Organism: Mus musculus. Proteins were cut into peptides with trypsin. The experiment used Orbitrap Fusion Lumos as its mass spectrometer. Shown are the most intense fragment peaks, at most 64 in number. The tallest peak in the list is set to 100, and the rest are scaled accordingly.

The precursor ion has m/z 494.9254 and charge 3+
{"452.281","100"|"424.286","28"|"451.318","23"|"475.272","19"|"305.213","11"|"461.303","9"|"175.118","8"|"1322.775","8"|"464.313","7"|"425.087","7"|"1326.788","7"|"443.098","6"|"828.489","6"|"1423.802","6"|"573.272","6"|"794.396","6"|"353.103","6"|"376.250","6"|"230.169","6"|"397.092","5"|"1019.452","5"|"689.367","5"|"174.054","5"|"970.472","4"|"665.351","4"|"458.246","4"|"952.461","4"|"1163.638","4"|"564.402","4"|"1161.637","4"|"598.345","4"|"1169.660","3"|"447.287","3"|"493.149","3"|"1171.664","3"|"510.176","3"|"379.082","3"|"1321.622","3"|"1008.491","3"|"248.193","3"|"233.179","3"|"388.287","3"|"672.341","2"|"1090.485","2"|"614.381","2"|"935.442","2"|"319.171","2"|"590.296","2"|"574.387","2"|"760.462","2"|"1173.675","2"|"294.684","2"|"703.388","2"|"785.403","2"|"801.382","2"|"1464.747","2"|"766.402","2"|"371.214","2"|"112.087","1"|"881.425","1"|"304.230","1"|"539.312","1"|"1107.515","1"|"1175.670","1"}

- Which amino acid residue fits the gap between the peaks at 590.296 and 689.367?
  A gap of 99.071 fits valine (V), residue mass 99.068.

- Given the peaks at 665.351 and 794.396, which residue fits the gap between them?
  Difference 129.045, in line with glutamate (E) (residue mass 129.043).

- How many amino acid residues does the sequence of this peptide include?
  It has 10 residues.

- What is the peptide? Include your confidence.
  (+304.21)-AAW(+31.99)EVDSGRR
Probability correct: 0.90

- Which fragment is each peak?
  175.118 = y1 | 475.272 = y4 | 590.296 = y5 | 689.367 = y6 | 1107.515 = y9 | 376.250 = b1 | 447.287 = b2 | 665.351 = b3 | 794.396 = b4 | 1008.491 = b6 | 371.214 = y3-17 | 458.246 = y4-17 | 573.272 = y5-17 | 672.341 = y6-17 | 801.382 = y7-17 | 1019.452 = y8-17 | 1090.485 = y9-17 | 766.402 = a4 | 112.087 = immonium R-17 | 305.213 = cleaved tag

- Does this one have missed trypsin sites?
  No cut occurred after R9, so the count is 1.